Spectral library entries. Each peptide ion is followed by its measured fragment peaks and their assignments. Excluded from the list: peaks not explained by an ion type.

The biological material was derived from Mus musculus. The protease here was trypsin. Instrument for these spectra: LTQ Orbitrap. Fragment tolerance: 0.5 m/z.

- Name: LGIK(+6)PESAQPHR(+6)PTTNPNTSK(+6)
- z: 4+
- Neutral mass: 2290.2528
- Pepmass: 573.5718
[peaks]
[454.9,177] (y12^3 or y4)
[550.1,84] (y15^3)
[552.2,31] (y5)
[564.6,113] (y10^2)
[625.5,131] (y17^3)
[681.2,999] (y12^2)
[802.5,96] (b8)
[803.6,20] (b8 M+1)
[930.4,42] (b9)
//
Reliability: very high